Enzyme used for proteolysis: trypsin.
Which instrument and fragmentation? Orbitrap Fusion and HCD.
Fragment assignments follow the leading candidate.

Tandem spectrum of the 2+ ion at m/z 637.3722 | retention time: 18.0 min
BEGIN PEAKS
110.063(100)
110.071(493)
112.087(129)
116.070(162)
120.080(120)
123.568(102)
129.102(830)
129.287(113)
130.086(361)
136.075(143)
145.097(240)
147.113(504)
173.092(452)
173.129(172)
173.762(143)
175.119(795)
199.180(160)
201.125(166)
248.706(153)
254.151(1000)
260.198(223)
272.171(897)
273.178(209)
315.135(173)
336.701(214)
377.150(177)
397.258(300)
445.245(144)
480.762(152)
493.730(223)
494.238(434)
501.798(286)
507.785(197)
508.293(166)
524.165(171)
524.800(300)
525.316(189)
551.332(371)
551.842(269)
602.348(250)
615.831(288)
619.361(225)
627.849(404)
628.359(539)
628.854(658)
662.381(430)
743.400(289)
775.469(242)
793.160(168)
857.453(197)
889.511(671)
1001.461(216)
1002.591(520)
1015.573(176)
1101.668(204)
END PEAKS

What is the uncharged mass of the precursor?
Take the m/z, subtract 1.00728, multiply what remains by 2, and you get 1272.730 Da.

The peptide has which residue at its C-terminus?
K (lysine).

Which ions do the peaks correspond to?
147.113 (y1 +K), 260.198 (y2 +L), 397.258 (y3 +H), 525.316 (y4 +Q), 662.381 (y5 +H), 775.469 (y6 +L), 889.511 (y7 +N), 1002.591 (y8 +L), 501.798 (y8²⁺), 1101.668 (y9 +V), 551.332 (y9²⁺), 173.092 (b2 +AT), 507.785 (b9²⁺), 129.102 (y1-H2O), 130.086 (y1-NH3), 508.293 (y4-NH3), 254.151 (b3-H2O), 145.097 (a2), 628.359 (parent-H2O²⁺), 628.854 (parent-NH3²⁺), 173.129 (internal TV-CO), 201.125 (internal TV), 110.071 (H immonium)

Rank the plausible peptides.
ATVLNLHQHLK
Confidence: high

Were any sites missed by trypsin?
It has none.

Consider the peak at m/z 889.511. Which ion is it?
m/z 889.511 is due to y7, that is, the last 7 residues (NLHQHLK), charge 1+.

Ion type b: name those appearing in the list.
b2 and b9.